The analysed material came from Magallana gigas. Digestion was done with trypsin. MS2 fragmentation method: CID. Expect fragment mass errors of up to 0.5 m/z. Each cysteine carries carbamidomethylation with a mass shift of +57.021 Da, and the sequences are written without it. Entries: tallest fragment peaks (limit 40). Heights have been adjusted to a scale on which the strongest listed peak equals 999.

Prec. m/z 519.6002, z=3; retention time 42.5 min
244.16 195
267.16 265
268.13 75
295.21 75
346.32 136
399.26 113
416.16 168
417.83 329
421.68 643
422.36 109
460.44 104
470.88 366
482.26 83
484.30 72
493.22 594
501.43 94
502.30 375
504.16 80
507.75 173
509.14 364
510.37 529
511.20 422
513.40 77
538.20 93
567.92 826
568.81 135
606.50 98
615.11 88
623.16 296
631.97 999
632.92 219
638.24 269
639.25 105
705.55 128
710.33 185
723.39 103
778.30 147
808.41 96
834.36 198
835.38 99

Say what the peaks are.
346.32 -> y4 | 509.14 -> y5 +Y | 638.24 -> y6 +E | 834.36 -> y8 +PV | 417.83 -> y8^2 | 510.37 -> y10^2 +GK | 567.92 -> y11^2 +D | 631.97 -> y12^2 +K | 421.68 -> y12^3 | 705.55 -> y13^2 +F | 470.88 -> y13^3 | 295.21 -> b2 +FF | 538.20 -> b4 +KD | 723.39 -> b6 +GK | 460.44 -> b8^2 +PV | 606.50 -> b10^2 +EY | 267.16 -> a2 | 639.25 -> y6 iso1 | 835.38 -> y8 iso1

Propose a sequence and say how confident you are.
FFKDGKPVEYGGGR, probability 99%

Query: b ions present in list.
b2, b4, b6, b8 and b10.